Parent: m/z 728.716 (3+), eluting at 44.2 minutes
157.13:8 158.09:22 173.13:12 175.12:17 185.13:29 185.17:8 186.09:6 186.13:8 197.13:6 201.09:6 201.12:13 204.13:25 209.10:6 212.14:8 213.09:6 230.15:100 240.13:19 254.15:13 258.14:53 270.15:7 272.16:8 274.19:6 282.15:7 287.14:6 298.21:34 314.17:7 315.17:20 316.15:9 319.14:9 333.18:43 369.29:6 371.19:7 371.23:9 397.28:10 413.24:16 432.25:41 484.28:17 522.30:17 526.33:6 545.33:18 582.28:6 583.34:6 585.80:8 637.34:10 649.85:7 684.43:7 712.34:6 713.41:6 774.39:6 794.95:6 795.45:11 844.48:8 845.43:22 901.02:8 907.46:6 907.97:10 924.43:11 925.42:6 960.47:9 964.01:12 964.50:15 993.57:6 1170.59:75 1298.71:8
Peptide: [Carbamidomethyl]-TVIASLDEKPLDAHDAYLR
Estimated confidence: 0.70
Alternatives: none of these, 0.30
Neutral mass: 2183.126 Da
Ion assignments:
157.13 8 IA-CO internal
158.09 22 y1-NH3+
173.13 12 SL-CO internal
175.12 17 y1+
185.13 29 IA internal
185.17 8 unassigned
186.09 6 unassigned
186.13 8 unassigned
197.13 6 unassigned
201.09 6 unassigned
201.12 13 SL internal
204.13 25 unassigned
209.10 6 AH internal
212.14 8 unassigned
213.09 6 unassigned
230.15 100 a2+
240.13 19 b2-H2O+
254.15 13 IAS-H2O internal
258.14 53 b2+
270.15 7 unassigned
272.16 8 IAS internal
274.19 6 unassigned
282.15 7 unassigned
287.14 6 unassigned
298.21 34 unassigned
314.17 7 unassigned
315.17 20 unassigned
316.15 9 SLD internal
319.14 9 unassigned
333.18 43 unassigned
369.29 6 unassigned
371.19 7 unassigned
371.23 9 b3+
397.28 10 unassigned
413.24 16 unassigned
432.25 41 unassigned
484.28 17 unassigned
522.30 17 y4+
526.33 6 unassigned
545.33 18 unassigned
582.28 6 unassigned
583.34 6 unassigned
585.80 8 y10++
637.34 10 y5+
649.85 7 y11++
684.43 7 unassigned
712.34 6 unassigned
713.41 6 unassigned
774.39 6 y6+
794.95 6 unassigned
795.45 11 unassigned
844.48 8 unassigned
845.43 22 y7+
901.02 8 unassigned
907.46 6 y16++
907.97 10 unassigned
924.43 11 unassigned
925.42 6 unassigned
960.47 9 y8+
964.01 12 y17++
964.50 15 unassigned
993.57 6 unassigned
1170.59 75 y10+
1298.71 8 y11+

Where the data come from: Organism of origin: Streptomyces peucetius subsp. caesius. The digestion used trypsin. Note that the data were acquired on Q Exactive HF with HCD fragmentation.